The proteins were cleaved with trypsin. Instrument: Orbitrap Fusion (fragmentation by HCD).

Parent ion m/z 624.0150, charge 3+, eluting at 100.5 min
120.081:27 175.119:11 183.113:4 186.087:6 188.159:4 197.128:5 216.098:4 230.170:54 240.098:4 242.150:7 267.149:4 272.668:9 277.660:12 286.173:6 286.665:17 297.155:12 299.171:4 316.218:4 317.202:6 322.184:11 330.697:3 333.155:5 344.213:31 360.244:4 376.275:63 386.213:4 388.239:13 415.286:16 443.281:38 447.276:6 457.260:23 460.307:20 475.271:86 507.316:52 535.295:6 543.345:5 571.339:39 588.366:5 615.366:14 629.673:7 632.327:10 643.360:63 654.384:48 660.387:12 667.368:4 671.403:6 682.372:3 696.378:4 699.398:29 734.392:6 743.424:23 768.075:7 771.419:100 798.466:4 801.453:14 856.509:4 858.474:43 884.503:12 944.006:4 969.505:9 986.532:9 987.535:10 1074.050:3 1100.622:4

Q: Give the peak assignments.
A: 376.275 -> y1 +K(tmt), 507.316 -> y2 +M, 654.384 -> y3 +F, 801.453 -> y4 +F, 858.474 -> y5 +G, 986.532 -> y6 +Q, 317.202 -> b1 +(tmt)-S, 388.239 -> b2 +A, 475.271 -> b3 +S, 643.360 -> b5 +PA, 771.419 -> b6 +Q, 884.503 -> b7 +I, 969.505 -> y6-NH3, 457.260 -> b3-H2O, 360.244 -> a2, 447.276 -> a3, 615.366 -> a5, 743.424 -> a6, 856.509 -> a7, 186.087 -> int. QG, 242.150 -> int. QI, 297.155 -> int. PAQ, 299.171 -> int. IQG, 333.155 -> int. QGF, 120.081 -> Imm-F, 230.170 -> whole tag, 987.535 -> y6 isotope

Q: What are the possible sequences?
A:
  (tmt)-SASPAQIQGFFMK(tmt) [confident, 99%]

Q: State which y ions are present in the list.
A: y1, y2, y3, y4, y5 and y6.

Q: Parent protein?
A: Mitochondrial chaperone BCS1 (CG4908, Q1EHJ2), residues 391 to 403 (shared; other genes: 1).

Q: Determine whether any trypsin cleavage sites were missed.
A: None present.